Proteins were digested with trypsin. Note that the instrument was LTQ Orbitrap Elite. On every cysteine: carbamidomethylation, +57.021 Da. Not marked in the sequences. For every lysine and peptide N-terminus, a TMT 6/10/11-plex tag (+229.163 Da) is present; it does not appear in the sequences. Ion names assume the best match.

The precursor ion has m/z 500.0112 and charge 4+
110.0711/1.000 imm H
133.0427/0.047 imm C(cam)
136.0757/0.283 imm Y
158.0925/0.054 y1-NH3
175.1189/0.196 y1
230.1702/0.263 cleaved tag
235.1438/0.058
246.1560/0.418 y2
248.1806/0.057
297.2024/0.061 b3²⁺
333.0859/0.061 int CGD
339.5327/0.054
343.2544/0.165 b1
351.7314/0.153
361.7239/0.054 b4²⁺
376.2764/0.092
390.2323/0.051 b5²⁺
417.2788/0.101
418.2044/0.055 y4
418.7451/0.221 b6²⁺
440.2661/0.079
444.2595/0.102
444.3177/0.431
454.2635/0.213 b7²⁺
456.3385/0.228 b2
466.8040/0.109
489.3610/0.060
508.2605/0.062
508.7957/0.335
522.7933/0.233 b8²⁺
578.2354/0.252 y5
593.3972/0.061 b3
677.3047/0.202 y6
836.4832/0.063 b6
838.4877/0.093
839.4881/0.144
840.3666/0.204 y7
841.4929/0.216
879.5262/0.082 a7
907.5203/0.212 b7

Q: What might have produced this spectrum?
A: LIHEGGAHIYVCGDAR, probability 99%

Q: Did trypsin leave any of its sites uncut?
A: None were missed.